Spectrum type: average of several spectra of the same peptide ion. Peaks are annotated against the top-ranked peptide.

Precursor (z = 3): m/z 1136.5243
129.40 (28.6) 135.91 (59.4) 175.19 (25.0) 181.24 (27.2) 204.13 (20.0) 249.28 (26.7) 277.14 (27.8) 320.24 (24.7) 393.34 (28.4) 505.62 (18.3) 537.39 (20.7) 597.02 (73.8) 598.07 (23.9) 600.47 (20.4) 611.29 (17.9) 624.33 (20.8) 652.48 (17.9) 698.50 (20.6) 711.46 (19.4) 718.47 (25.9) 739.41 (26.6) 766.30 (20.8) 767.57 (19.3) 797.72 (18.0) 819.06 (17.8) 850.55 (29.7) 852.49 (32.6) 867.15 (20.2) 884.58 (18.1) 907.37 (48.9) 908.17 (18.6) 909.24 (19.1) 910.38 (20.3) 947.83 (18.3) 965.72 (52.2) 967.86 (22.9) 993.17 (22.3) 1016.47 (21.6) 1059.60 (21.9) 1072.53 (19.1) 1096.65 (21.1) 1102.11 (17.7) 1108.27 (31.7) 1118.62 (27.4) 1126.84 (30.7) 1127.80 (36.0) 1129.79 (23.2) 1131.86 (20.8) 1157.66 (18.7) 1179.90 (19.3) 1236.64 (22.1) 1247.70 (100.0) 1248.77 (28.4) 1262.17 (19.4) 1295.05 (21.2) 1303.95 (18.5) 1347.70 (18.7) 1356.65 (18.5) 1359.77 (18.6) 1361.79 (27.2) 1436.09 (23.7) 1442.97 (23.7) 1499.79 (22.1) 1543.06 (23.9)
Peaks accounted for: {"imm(Y)": 135.91, "y5": 537.39, "y6": 652.48, "y7": 739.41, "y16++": 850.55, "y8": 852.49, "y17++": 907.37, "y9": 965.72, "y22++ or b20++": 1129.79, "y12": 1247.70, "y12 isotope": 1248.77, "y25++": 1303.95, "b26++": 1436.09, "y27++": 1442.97, "y29++": 1543.06}
Proposed sequence: YC[Carbamidomethyl]SLYDQGYTSIGSIHDTVPNALLSDSSSEK
Match confidence: 90%
Formula: C146H223N37O55S; Bonds covered: 11 of 30

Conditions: The specimen is from Zea mays. Acquired with HCD fragmentation. Fragments were measured at unit resolution, so match them within 0.5 m/z.